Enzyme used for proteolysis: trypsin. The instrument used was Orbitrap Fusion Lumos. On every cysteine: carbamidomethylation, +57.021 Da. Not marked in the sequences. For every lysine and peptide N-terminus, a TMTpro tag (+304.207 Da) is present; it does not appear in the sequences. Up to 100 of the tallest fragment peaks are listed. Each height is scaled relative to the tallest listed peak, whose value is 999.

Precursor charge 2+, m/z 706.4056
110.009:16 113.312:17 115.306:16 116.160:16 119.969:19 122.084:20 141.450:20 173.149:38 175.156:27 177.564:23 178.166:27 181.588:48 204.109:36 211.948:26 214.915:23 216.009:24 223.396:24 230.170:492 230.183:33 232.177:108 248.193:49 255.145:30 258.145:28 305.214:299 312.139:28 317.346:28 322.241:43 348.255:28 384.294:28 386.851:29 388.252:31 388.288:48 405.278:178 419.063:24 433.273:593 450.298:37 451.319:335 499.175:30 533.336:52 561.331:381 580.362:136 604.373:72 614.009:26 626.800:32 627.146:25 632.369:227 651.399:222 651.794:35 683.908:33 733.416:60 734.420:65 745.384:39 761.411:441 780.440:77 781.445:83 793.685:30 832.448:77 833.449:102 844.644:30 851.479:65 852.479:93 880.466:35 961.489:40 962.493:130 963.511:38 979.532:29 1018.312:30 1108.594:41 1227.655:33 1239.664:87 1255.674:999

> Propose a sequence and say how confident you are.
QQAEAEK
Probability: 0.99

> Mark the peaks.
y(1) = 451.319, y(2) = 580.362, y(3) = 651.399, y(4) = 780.440, y(5) = 851.479, y(6) = 979.532, b(1) = 433.273, b(2) = 561.331, b(3) = 632.369, b(4) = 761.411, b(5) = 832.448, b(6) = 961.489, a(1) = 405.278, a(2) = 533.336, a(3) = 604.373, a(4) = 733.416, tag ion = 305.214

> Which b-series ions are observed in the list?
b1, b2, b3, b4, b5 and b6.

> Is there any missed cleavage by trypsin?
No, none.

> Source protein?
ATP-dependent clpX-like chaperone, mitochondrial (Clpx, Q9JHS4), residues 212 to 218.

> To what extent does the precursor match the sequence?
The theoretical m/z is 706.4055, which gives an error of +0.2 ppm.